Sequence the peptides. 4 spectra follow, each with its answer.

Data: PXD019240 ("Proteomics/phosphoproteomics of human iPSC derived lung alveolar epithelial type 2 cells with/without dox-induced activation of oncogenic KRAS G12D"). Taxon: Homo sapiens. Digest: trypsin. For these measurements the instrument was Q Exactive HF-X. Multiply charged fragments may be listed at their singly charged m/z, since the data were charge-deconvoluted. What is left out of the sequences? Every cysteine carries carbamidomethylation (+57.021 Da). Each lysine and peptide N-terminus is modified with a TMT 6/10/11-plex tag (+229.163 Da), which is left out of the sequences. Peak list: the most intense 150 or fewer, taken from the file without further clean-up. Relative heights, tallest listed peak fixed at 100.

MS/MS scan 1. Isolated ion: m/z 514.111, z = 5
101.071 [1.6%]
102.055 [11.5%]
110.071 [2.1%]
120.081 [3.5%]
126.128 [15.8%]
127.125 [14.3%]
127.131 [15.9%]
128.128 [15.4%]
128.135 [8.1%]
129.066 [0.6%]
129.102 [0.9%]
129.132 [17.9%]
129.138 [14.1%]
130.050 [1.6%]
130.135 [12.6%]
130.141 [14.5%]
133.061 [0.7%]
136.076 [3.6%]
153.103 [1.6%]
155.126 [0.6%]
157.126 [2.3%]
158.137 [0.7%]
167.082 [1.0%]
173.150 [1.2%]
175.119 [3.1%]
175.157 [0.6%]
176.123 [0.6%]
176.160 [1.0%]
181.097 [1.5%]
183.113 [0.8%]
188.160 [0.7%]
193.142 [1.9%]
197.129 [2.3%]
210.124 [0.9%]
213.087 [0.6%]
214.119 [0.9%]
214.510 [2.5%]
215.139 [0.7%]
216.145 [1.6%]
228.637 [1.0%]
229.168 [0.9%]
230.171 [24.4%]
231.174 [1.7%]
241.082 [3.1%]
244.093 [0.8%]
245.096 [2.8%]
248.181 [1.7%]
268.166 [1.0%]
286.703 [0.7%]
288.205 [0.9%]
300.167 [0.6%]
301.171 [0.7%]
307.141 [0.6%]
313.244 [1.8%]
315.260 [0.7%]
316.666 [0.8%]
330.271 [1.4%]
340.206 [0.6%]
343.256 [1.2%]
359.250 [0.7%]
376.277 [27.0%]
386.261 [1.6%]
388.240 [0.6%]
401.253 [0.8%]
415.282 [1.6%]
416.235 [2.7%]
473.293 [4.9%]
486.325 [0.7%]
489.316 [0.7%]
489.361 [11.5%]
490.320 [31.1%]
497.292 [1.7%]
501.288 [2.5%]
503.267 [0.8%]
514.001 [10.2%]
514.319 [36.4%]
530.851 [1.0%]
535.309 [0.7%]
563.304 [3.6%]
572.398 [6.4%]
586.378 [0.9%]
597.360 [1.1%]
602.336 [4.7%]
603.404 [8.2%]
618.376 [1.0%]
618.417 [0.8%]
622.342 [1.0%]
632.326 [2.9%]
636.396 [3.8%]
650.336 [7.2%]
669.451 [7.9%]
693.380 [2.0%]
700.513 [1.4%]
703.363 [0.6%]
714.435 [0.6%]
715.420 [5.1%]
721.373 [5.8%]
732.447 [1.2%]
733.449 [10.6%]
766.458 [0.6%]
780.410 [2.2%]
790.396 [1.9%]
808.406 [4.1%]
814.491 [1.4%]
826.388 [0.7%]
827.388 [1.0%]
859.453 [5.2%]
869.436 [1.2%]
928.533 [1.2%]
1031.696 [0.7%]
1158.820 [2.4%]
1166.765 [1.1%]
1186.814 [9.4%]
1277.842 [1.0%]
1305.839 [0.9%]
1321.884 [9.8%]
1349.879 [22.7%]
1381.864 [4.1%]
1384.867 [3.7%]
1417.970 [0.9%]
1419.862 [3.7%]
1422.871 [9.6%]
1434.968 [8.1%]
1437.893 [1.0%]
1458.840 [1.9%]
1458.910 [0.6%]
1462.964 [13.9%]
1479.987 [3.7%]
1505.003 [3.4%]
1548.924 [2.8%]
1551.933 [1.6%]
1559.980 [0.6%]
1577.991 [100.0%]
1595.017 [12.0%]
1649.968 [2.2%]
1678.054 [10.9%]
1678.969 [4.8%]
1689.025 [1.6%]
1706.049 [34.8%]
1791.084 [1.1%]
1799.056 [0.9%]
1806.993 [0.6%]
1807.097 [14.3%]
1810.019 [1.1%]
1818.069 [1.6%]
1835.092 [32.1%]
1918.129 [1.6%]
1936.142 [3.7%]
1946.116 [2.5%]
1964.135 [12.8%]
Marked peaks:
ion	m/z
y1 +K	376.277
y2 +N	490.320
y3 +L	603.404
y4 +E	732.447
b1 +I	343.256
b2 +K	700.513
b3²⁺ +E	415.282
b4 +K	1186.814
b5 +Y	1349.879
b6 +I	1462.964
b7 +D	1577.991
b8 +Q	1706.049
b9 +E	1835.092
b10 +E	1964.135
y1-NH3	359.250
y2-NH3	473.293
y3-NH3	586.378
y4-H2O	714.435
y4-NH3	715.420
b7-H2O	1559.980
b8-NH3	1689.025
b9-NH3	1818.069
b10-H2O	1946.116
a1	315.260
a4	1158.820
a5	1321.884
a6	1434.968
a8	1678.054
a9	1807.097
a10	1936.142
internal DQ	244.093
Q immonium	101.071
E immonium	102.055
Y immonium	136.076
intact tag	230.171
tag reporter	126.128
tag reporter	127.125
tag reporter	127.131
tag reporter	128.128
tag reporter	128.135
tag reporter	129.132
tag reporter	129.138
tag reporter	130.135
tag reporter	130.141
intact tag iso1	231.174
Interpretation: IKEKYIDQEELNK [firm]
Cleavages seen: 12 of 12
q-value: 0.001

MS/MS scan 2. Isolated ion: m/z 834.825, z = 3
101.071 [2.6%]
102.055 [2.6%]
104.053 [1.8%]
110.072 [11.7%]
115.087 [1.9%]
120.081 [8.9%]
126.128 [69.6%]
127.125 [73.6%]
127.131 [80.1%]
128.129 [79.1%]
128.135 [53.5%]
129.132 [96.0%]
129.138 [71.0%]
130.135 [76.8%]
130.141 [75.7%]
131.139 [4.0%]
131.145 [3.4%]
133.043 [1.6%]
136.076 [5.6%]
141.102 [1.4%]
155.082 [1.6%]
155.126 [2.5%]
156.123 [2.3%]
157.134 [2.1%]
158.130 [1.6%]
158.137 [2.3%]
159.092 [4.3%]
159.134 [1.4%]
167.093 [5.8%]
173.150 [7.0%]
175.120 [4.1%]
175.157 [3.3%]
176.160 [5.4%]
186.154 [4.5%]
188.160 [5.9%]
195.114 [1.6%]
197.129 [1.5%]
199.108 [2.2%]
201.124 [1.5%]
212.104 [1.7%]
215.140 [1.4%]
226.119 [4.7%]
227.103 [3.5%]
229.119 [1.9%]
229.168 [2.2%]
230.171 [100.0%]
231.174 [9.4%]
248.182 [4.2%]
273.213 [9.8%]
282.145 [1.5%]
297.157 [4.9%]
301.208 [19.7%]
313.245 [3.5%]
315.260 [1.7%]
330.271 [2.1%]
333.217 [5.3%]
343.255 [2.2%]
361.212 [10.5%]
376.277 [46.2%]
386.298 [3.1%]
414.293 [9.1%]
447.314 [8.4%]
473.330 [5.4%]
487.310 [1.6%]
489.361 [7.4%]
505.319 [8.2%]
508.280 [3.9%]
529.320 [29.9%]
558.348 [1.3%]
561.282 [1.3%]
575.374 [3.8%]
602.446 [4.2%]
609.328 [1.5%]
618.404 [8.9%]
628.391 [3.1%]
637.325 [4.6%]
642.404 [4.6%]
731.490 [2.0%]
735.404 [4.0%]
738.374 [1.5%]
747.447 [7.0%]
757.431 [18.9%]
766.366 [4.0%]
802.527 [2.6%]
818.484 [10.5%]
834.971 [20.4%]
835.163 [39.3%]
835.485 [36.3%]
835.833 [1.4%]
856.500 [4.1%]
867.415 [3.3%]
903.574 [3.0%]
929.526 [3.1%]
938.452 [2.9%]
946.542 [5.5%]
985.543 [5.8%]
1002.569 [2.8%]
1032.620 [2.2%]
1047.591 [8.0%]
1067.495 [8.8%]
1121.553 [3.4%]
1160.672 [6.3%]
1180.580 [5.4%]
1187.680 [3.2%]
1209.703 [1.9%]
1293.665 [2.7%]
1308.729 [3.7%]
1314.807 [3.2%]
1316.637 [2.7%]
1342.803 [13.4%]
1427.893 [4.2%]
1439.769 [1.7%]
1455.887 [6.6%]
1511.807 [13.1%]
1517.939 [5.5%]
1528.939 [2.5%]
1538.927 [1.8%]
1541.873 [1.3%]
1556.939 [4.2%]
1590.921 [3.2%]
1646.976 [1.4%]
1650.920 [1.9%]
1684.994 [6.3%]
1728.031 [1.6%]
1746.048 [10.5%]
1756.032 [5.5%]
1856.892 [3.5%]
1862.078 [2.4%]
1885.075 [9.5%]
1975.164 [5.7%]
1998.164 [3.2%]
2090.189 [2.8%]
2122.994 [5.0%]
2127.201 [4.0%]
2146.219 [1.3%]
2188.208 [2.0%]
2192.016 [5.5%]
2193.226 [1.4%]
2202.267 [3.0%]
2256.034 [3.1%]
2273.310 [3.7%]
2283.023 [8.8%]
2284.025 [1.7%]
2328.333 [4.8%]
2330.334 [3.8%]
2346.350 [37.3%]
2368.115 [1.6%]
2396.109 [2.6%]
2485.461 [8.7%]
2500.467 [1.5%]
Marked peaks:
ion	m/z
y1 +K	376.277
y2 +E	505.319
y3 +L	618.404
y4 +E	747.447
y5 +A	818.484
y6 +Q	946.542
y7 +T	1047.591
y8 +L	1160.672
y9 +K	1517.939
y10 +E	1646.976
y11 +V	1746.048
y15	2202.267
b1 +A	301.208
b2 +L	414.293
b3 +D	529.320
b4 +I	642.404
b5 +D	757.431
b6 +V	856.500
b7 +E	985.543
b8 +K	1342.803
b9 +L	1455.887
b10 +T	1556.939
b11 +Q	1684.994
b12 +A	1756.032
b13 +E	1885.075
b14 +L	1998.164
b15 +E	2127.201
y2-H2O	487.310
y11-H2O	1728.031
b10-H2O	1538.927
a1	273.213
a2	386.298
a8	1314.807
a9	1427.893
a10	1528.939
Q immonium	101.071
E immonium	102.055
intact tag	230.171
tag reporter	126.128
tag reporter	127.125
tag reporter	127.131
tag reporter	128.129
tag reporter	128.135
tag reporter	129.132
tag reporter	129.138
tag reporter	130.135
tag reporter	130.141
tag reporter	131.139
tag reporter	131.145
intact tag iso1	231.174
Interpretation: ALDIDVEKLTQAELEK [firm]
Cleavages seen: 15 of 15
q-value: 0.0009

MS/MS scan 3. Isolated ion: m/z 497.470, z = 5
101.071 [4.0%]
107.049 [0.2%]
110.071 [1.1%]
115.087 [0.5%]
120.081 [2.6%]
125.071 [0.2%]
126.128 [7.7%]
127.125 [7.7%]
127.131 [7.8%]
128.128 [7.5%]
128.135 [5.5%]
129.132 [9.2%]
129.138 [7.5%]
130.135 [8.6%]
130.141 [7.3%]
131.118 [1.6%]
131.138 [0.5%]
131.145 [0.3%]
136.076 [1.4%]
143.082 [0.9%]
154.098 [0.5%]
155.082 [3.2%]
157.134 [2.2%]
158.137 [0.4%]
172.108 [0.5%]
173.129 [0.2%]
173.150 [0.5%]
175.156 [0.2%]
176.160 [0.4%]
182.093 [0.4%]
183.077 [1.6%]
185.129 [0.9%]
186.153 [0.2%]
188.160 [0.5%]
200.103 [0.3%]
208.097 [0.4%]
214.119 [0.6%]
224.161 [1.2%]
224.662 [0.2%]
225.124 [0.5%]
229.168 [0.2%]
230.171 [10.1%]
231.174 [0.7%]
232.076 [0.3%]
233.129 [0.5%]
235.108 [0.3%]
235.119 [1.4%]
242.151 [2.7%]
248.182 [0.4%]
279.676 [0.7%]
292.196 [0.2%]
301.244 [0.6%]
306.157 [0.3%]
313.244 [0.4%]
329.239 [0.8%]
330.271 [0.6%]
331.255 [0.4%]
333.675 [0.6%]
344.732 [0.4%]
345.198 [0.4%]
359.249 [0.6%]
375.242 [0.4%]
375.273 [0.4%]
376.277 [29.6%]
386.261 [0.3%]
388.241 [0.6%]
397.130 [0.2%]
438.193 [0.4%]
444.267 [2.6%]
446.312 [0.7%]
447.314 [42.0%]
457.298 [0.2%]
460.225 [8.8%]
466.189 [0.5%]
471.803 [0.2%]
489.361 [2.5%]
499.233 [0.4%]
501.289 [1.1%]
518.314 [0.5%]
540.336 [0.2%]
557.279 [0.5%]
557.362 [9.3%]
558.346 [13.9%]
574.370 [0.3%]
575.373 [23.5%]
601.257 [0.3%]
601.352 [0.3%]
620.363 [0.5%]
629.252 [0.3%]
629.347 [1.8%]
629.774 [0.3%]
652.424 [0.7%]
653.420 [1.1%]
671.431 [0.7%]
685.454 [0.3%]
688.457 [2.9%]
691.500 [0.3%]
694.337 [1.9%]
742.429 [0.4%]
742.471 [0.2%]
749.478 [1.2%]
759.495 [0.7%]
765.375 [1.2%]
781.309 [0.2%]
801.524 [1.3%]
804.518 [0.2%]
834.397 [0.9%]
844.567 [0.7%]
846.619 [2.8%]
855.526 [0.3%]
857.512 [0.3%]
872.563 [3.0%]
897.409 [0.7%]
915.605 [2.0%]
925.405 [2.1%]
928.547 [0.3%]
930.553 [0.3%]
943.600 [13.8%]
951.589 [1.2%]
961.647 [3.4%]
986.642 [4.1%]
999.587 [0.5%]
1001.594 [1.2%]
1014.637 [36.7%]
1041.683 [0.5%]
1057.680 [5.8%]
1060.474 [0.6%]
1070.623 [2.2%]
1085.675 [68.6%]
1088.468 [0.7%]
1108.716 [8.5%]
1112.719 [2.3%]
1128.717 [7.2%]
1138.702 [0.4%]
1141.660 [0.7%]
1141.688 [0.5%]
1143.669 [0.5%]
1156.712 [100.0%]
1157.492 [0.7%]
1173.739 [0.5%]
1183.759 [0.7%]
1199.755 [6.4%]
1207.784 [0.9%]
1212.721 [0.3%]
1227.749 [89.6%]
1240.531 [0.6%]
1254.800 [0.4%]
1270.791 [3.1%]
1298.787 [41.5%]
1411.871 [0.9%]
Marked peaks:
ion	m/z
y1 +K	376.277
y2 +L	489.361
y3 +K	846.619
y4 +D	961.647
y5 +F	1108.716
y6 +V	1207.784
b1 +D	345.198
b2 +D	460.225
b3 +P	557.279
b4 +H	694.337
b5 +A	765.375
b6 +C	925.405
b7 +Y	1088.468
y1-NH3	359.249
b8-H2O	1157.492
b9-H2O²⁺	629.774
a6	897.409
a7	1060.474
H immonium	110.071
F immonium	120.081
Y immonium	136.076
intact tag	230.171
tag reporter	126.128
tag reporter	127.125
tag reporter	127.131
tag reporter	128.128
tag reporter	128.135
tag reporter	129.132
tag reporter	129.138
tag reporter	130.135
tag reporter	130.141
tag reporter	131.138
tag reporter	131.145
intact tag iso1	231.174
Interpretation: DDPHACYSTVFDKLK [good]
Cleavages seen: 13 of 14
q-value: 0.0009

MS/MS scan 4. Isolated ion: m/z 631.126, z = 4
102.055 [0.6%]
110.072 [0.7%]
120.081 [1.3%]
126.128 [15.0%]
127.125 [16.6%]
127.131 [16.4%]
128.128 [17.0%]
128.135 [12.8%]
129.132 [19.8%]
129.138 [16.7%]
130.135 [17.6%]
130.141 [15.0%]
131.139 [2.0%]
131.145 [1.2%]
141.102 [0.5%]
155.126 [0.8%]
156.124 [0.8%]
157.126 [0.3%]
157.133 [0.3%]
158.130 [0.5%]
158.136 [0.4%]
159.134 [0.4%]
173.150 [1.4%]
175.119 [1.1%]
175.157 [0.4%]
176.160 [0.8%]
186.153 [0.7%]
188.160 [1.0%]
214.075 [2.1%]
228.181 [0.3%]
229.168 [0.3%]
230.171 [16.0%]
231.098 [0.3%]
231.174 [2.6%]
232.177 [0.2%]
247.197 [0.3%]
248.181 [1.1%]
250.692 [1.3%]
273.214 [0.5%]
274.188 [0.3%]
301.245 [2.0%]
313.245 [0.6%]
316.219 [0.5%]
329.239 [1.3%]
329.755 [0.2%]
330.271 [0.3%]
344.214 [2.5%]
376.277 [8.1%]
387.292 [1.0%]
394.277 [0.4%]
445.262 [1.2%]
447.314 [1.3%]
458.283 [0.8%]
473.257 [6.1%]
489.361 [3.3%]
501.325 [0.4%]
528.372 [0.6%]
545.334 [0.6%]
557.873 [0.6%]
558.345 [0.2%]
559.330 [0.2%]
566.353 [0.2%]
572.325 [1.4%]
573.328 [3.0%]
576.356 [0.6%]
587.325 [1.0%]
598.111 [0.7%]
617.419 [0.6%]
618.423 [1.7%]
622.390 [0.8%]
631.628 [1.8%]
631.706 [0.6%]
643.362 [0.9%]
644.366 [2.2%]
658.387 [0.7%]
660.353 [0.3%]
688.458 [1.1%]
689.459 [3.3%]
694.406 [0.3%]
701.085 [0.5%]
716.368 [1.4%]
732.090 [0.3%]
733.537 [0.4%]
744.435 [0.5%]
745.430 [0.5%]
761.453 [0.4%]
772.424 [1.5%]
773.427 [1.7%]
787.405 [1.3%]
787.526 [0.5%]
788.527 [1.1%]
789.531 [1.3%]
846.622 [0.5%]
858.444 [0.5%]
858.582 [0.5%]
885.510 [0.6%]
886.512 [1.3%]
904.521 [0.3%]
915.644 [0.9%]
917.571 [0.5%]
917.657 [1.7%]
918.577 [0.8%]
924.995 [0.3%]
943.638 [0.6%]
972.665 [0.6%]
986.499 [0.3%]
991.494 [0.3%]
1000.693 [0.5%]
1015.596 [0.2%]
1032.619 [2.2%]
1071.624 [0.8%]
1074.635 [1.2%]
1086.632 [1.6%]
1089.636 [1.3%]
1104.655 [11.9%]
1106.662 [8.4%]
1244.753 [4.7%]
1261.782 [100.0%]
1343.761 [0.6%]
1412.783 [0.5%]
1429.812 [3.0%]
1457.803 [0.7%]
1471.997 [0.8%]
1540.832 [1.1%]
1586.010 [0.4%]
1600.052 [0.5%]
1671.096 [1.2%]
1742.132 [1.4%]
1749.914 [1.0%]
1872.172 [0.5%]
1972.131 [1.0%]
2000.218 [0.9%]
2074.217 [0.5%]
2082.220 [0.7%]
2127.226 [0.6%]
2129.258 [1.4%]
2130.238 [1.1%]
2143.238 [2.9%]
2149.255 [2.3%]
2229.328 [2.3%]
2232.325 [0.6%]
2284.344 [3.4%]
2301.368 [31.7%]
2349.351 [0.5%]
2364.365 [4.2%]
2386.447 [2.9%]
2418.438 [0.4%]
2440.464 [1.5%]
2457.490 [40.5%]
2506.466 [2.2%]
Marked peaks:
ion	m/z
y1 +K	376.277
y2 +K	733.537
y3 +L	846.622
y4 +A	917.657
y12²⁺	1032.619
b1 +V	329.239
b2 +E	458.283
b3 +E	587.325
b4 +E	716.368
b5 +A	787.405
b6 +A	858.444
b7 +Q	986.499
b8 +K	1343.761
b9 +N	1457.803
y5-CH4SO	1000.693
y7-CH4SO	1471.997
y8-CH4SO	1600.052
y9-CH4SO	1671.096
y10-CH4SO	1742.132
y12-CH4SO	2000.218
y13-CH4SO	2129.258
b10-CH4SO	1540.832
b13-CH4SO	2082.220
a1	301.245
a3	559.330
a9	1429.812
E immonium	102.055
intact tag	230.171
tag reporter	126.128
tag reporter	127.125
tag reporter	127.131
tag reporter	128.128
tag reporter	128.135
tag reporter	129.132
tag reporter	129.138
tag reporter	130.135
tag reporter	130.141
tag reporter	131.139
tag reporter	131.145
intact tag iso1	231.174
intact tag iso2	232.177
Interpretation: VEEEAAQKNM[+15.9949]ALKK [good]
Cleavages seen: 13 of 13
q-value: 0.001